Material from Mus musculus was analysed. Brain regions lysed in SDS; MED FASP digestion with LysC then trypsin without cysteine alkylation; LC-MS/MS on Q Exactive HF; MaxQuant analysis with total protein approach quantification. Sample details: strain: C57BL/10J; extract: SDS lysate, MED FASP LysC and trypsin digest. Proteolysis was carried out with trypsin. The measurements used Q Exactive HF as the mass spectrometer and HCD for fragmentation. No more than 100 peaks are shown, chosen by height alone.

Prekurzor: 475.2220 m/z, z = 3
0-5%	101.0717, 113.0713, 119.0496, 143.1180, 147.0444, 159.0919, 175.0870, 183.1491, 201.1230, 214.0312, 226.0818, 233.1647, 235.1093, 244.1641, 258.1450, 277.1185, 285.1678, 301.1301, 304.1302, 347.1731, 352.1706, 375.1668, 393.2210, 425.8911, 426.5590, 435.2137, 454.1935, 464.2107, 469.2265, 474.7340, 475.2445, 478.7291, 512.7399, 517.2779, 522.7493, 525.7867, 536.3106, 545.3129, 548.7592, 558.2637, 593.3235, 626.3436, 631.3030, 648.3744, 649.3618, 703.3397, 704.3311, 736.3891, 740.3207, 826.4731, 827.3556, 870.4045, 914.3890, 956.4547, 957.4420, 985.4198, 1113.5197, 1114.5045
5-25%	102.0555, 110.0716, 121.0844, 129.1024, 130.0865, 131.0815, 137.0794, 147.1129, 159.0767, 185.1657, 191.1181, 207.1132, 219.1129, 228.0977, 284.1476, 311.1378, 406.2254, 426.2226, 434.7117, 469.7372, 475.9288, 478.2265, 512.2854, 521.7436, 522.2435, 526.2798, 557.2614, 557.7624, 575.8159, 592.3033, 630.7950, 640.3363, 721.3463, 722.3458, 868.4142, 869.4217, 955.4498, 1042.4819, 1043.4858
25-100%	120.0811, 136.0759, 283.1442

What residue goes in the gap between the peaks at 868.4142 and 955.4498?
Peak-to-peak difference 87.0356; matches serine (S), residue mass 87.0320.

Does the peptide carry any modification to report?
No, there is none to report.

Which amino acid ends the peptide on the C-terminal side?
It is lysine (K).

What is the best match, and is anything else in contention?
YFASSFEWCRK (confidence 99%)

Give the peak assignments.
imm. Y: 136.0759
imm. F: 120.0811
a2: 283.1442
y5: 721.3463
y4: 592.3033
y9^2: 557.2614
y8^2: 521.7436
y1-H2O: 129.1024
y1: 147.1129
y7: 955.4498
y8: 1042.4819
y6: 868.4142
y7^2: 478.2265
int. FA-CO: 191.1181
y1-NH3: 130.0865
y9^2 M+1: 557.7624
int. FA: 219.1129
int. SF-CO: 207.1132
b2: 311.1378
y5 M+1: 722.3458
y8 M+1: 1043.4858
y8^2 M+1: 522.2435
imm. Y M+1: 137.0794
imm. E: 102.0555
y6^2: 434.7117
y6 M+1: 869.4217
y3: 406.2254
int. AS-CO: 131.0815
imm. F M+1: 121.0844
y10^2: 630.7950
int. AS: 159.0767
a2 M+1: 284.1476
y7^2 M+1: 478.7291
y7 M+1: 956.4547
y5-H2O: 703.3397
y6^2 M+1: 435.2137
imm. W: 159.0919
int. SF: 235.1093
y7-H2O^2: 469.2265
y9: 1113.5197
y8-H2O^2: 512.7399
y5-H2O^2: 352.1706
int. FE: 277.1185
y8^2 M+2: 522.7493
y9^2 M+2: 558.2637

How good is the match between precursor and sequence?
Taking 475.2203 as the calculated m/z, the error equals +3.6 ppm.

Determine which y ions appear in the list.
y1, y3, y4, y5, y6, y7, y8, y9 and y10.

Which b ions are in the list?
b2.

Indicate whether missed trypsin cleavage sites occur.
The sequence shows 1: after R10.